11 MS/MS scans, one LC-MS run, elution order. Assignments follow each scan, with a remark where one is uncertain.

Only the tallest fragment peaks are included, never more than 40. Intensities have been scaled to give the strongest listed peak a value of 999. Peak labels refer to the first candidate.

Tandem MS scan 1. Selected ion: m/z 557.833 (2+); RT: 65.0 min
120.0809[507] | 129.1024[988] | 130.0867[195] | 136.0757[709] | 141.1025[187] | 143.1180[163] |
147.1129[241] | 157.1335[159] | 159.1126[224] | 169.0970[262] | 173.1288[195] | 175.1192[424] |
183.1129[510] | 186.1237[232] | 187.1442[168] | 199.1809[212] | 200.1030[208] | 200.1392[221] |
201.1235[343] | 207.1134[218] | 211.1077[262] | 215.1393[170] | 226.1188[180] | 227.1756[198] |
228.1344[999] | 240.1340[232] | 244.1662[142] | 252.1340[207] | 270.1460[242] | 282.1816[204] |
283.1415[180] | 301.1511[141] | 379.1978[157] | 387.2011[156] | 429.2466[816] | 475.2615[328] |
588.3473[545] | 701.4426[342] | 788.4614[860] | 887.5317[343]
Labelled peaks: y(1) (175.12), y(4) (475.26), y(5) (588.35), y(7) (788.46), y(8) (887.53), b(2) (228.13), y(3)-NH3 (387.20), b(2)-NH3 (211.11), a(2) (200.14), NVS-H2O internal (283.14), NVS internal (301.15)
Best match: LNVSIIAQTR
Confidence: near certain, 99%
PTMs: none
Chemical formula: C48H87N15O15
Theoretical neutral mass: 1113.6506 Da
Matched intensity: 34%
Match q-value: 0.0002
Protein's organism: Proteus mirabilis
Residues whose order the peaks leave open: L1-N2, S4-I5, A7-T9

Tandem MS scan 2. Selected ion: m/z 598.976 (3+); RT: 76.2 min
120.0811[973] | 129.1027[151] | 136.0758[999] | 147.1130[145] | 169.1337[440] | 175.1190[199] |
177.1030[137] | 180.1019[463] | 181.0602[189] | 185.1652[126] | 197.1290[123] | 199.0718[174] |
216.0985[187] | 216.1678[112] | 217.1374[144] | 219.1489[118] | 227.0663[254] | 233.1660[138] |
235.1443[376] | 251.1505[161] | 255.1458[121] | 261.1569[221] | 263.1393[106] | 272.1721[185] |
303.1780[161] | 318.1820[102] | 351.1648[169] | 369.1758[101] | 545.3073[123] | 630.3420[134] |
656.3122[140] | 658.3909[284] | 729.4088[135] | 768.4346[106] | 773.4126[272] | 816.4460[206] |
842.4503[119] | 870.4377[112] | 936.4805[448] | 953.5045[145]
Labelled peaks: y(1) (147.11), y(2) (261.16), y(6) (656.31), y(8) (870.44), y(1)-H2O (129.10), b(2)-H2O (227.07), GLF internal (318.18), Imm-F (120.08)
Best match: EDGLFLLHTIGSNHNK
Confidence: very likely, 90%
PTMs: none
Chemical formula: C79H123N23O25
Theoretical neutral mass: 1793.9060 Da
Matched intensity: 23%
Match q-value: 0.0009
Protein's organism: Proteus mirabilis
Residues whose order the peaks leave open: E1-H8, T9-I10, G11-H14

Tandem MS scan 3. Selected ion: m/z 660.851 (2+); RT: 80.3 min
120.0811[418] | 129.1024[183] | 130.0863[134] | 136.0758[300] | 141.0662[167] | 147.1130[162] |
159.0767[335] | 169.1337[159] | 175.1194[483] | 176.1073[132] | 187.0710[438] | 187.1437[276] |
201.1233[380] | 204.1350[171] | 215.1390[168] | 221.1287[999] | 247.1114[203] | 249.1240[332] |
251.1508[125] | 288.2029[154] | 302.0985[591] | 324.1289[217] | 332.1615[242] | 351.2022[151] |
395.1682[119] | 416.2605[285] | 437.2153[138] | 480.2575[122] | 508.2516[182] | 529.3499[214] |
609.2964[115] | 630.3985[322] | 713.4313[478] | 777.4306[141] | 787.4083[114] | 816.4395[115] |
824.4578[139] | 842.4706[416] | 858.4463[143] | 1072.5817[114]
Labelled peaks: y(1) (147.11), y(2) (204.14), y(3) (351.20), y(7) (787.41), y(8) (858.45), y(10) (1072.58), b(2) (249.12), y(1)-H2O (129.10), y(1)-NH3 (130.09), b(3)-H2O (332.16), a(2) (221.13), GEH internal (324.13), AGEH internal (395.17), GEHI internal (437.22), Imm-F (120.08)
Best match: TFTLAGEHIFGK
Confidence: near certain, 99%
PTMs: none
Chemical formula: C62H93N15O17
Theoretical neutral mass: 1319.6874 Da
Matched intensity: 36%
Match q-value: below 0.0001
Protein's organism: Proteus mirabilis
Residues whose order the peaks leave open: T1-F2, T3-L4, G6-I9
Probably co-isolated: GEDLEM(+15.99)TIQLR, 2+, precursor 660.83. Ions: y(1) (175.12), b(2) (187.07), y(2) (288.20), b(3) (302.10), y(3) (416.26), y(4) (529.35), y(5) (630.40), y(6) (777.43)

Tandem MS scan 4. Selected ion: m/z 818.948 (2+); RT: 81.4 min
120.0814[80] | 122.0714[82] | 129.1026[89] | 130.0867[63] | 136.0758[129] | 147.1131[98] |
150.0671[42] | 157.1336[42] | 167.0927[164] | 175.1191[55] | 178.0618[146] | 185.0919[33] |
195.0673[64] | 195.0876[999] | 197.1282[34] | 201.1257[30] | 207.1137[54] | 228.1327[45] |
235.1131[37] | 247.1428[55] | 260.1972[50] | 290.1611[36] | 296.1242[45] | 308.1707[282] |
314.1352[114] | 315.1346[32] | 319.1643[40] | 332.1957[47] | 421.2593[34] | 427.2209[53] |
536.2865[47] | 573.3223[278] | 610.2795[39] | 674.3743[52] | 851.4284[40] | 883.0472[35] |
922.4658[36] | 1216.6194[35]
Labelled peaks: y(1) (147.11), y(2) (260.20), y(5) (573.32), y(6) (674.37), y(11) (1216.62), b(2) (195.09), b(3) (308.17), b(4) (421.26), b(5) (536.29), y(1)-H2O (129.10), y(1)-NH3 (130.09), b(3)-H2O (290.16), a(2) (167.09), PS internal (185.09), SI internal (201.13), IN internal (228.13), PSE-H2O internal (296.12), PSE internal (314.14), PSEI internal (427.22)
Best match: GHIIDSINLTPSEIK
Confidence: near certain, 99%
PTMs: none
Chemical formula: C72H121N19O24
Theoretical neutral mass: 1635.8832 Da
Matched intensity: 70%
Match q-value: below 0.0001
Protein's organism: Proteus mirabilis
Residues whose order the peaks leave open: G1-H2, S6-L9, P11-E13

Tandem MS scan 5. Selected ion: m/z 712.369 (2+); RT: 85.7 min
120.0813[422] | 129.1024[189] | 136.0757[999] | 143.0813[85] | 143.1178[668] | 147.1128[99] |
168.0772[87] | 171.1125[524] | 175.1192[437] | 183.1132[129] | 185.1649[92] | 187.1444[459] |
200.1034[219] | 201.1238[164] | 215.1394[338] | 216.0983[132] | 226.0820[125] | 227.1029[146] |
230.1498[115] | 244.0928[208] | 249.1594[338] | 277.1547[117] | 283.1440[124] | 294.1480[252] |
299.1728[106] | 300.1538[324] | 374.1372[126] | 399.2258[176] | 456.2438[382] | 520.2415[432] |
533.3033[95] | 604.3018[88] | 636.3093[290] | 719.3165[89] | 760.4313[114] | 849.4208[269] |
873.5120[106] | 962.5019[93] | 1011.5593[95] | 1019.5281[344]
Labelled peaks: y(1) (175.12), y(5) (636.31), y(7) (849.42), y(8) (962.50), y(9) (1019.53), b(2) (277.15), a(2) (249.16), QGI internal (299.17), Imm-F (120.08), Imm-Y (136.08)
Best match: LYQGINVFNAER
Confidence: near certain, 99%
PTMs: none
Chemical formula: C64H98N18O19
Theoretical neutral mass: 1422.7256 Da
Matched intensity: 36%
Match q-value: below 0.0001
Protein's organism: Proteus mirabilis
Residues whose order the peaks leave open: L1-Y2, N6-V7, F8-E11

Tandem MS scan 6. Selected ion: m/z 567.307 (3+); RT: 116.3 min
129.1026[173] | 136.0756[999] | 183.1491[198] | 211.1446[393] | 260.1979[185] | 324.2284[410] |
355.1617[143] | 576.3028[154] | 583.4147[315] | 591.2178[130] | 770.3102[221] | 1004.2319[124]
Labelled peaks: y(2) (260.20), y(5) (583.41), b(7) (770.31), y(1)-H2O (129.10), PL-CO internal (183.15), PL internal (211.14), PLL internal (324.23), PGEA internal (355.16), Imm-Y (136.08)
Best match: YDHPGEAIYAPLLLK
Confidence: toss-up, 60%

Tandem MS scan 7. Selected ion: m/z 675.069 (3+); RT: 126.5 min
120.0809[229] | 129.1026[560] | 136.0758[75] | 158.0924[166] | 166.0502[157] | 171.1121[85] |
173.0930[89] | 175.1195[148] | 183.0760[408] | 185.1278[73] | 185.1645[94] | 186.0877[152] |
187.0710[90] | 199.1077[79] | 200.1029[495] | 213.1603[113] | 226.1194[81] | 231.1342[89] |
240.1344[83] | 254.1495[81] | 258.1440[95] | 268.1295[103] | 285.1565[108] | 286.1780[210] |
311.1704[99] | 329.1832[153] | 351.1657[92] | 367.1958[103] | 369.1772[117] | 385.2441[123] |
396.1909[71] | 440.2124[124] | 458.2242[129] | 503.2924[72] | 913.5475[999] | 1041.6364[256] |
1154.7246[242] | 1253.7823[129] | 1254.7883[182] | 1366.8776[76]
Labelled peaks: y(1) (175.12), y(5) (503.29), y(9) (913.55), y(10) (1041.64), y(11) (1154.72), y(12) (1253.78), y(13) (1366.88), b(2) (200.10), y(1)-NH3 (158.09), b(2)-NH3 (183.08), PT-CO internal (171.11), TA internal (173.09), AI internal (185.13), IV-CO internal (185.16), EG internal (187.07), PT internal (199.11), IV internal (213.16), GVT-H2O internal (240.13), GVT internal (258.14), TAI internal (286.18), GVTA internal (329.18), VTAI internal (385.24), y(12) isotope (1254.79)
Best match: AQEGVTAIVIKPTLVGSLAR
Confidence: very likely, 90%
PTMs: none
Chemical formula: C90H159N25O27
Theoretical neutral mass: 2022.1837 Da
Matched intensity: 65%
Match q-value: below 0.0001
Protein's organism: Proteus mirabilis
Residues whose order the peaks leave open: A1-Q2, E3-A7, P12-V15, G16-A19

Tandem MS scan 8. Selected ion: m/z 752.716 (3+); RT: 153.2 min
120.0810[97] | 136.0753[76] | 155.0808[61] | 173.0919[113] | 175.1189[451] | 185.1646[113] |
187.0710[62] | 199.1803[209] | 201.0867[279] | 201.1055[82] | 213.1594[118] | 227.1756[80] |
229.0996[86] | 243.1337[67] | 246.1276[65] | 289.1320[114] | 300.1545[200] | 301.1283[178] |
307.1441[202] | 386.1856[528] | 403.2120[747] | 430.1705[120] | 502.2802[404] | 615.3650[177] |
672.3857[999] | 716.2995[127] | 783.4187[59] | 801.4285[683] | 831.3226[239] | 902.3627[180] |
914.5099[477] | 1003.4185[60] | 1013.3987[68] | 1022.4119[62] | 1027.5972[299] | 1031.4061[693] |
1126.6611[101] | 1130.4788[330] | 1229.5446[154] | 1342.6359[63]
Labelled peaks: y(1) (175.12), y(3) (403.21), y(4) (502.28), y(5) (615.37), y(6) (672.39), y(7) (801.43), y(8) (914.51), y(9) (1027.60), y(10) (1126.66), b(2) (301.13), b(3) (430.17), b(6) (716.30), b(7) (831.32), b(8) (902.36), b(9) (1031.41), b(10) (1130.48), b(11) (1229.54), b(12) (1342.64), y(2)-NH3 (289.13), y(3)-NH3 (386.19), y(4)-NH3++ (243.13), y(7)-H2O (783.42), b(9)-H2O (1013.40), TA-H2O internal (155.08), TA internal (173.09), VL-CO internal (185.16), AD internal (187.07), LI-CO internal (199.18), AE internal (201.09), PM-CO internal (201.11), VL internal (213.16), LI internal (227.18), PM internal (229.10), AEV internal (300.15), Imm-Y (136.08)
Best match: YHENTADAEVVLIEGLVPMR
Confidence: near certain, 99%
PTMs: none
Chemical formula: C99H158N26O32S
Theoretical neutral mass: 2255.1256 Da
Matched intensity: 95%
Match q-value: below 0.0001
Protein's organism: Proteus mirabilis
Residues whose order the peaks leave open: Y1-H2, N4-A6, P18-M19

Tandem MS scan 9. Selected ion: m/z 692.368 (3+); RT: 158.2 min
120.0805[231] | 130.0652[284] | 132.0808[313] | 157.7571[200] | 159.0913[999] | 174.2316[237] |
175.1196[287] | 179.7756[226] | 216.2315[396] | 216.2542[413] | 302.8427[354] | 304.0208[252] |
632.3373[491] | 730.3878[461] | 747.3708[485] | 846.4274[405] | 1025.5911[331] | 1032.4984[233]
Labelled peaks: y(1) (175.12), y(5) (632.34), y(6) (747.37), y(7) (846.43), y(8) (1032.50), b(6) (730.39), b(9)-H2O (1025.59), Imm-F (120.08), Imm-W (159.09)
Best match: FIRPSELLSWVDETNLR
Confidence: very likely, 90%
PTMs: none
Chemical formula: C94H147N25O28
Theoretical neutral mass: 2074.0847 Da
Matched intensity: 59%
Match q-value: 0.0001
Protein's organism: Proteus mirabilis
Residues whose order the peaks leave open: F1-E6, L7-S9, E13-L16

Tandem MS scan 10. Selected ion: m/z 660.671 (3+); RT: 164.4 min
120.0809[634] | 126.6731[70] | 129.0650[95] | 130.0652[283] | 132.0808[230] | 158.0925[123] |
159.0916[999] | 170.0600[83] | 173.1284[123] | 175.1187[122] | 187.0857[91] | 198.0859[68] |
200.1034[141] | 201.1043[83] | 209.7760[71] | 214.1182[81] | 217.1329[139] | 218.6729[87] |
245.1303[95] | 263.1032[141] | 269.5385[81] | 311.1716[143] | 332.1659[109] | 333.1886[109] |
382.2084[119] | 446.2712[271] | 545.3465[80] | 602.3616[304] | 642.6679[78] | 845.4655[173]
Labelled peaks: y(1) (175.12), y(3) (333.19), y(4) (446.27), y(5) (545.35), y(6) (602.36), y(8) (845.47), b(2) (129.07), b(3) (200.10), y(1)-NH3 (158.09), GGV internal (214.12), IM internal (245.13), FD internal (263.10), SIM internal (332.17), Imm-F (120.08), Imm-W (159.09)
Best match: AGAQSIMIFDTWGGVLTGR
Confidence: very likely, 90%
PTMs: none
Chemical formula: C88H138N24O26S
Theoretical neutral mass: 1978.9935 Da
Matched intensity: 67%
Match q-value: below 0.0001
Protein's organism: Proteus mirabilis
Residues whose order the peaks leave open: A1-G2, Q4-T11, W12-G13, T17-G18

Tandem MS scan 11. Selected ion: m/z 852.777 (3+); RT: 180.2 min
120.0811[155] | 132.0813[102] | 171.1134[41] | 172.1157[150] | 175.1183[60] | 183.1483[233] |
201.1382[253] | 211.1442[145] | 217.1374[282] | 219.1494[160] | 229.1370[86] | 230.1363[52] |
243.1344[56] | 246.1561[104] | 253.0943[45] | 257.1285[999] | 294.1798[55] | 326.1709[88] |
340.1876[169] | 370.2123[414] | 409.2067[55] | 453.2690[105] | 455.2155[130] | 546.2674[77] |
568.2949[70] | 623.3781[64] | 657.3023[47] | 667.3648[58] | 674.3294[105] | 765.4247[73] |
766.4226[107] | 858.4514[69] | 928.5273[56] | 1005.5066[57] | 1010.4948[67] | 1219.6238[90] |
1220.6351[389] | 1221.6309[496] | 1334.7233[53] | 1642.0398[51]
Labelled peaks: y(2) (294.18), y(3) (409.21), y(4) (546.27), y(5) (674.33), y(7) (858.45), y(8) (1005.51), y(5)-NH3 (657.30), a(2) (217.14), Imm-F (120.08)
Best match: MLDPLELVALAEQQFAIQHDFK
Confidence: very likely, 90%
PTMs: none
Chemical formula: C117H182N28O34S
Theoretical neutral mass: 2555.3094 Da
Matched intensity: 15%
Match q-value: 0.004
Protein's organism: Proteus mirabilis
Residues whose order the peaks leave open: M1-Q14, A16-I17, F21-K22

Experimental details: The study's record names Candida albicans and Proteus mirabilis HI4320. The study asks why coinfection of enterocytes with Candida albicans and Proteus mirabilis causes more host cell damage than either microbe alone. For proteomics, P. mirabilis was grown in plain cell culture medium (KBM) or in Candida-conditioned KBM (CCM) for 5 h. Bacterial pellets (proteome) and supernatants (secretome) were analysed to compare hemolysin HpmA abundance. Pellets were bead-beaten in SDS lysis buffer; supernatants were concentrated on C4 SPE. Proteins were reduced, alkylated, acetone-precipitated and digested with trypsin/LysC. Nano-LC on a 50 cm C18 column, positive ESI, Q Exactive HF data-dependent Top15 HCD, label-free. Digestion was done with trypsin. Spectra were acquired on Q Exactive HF.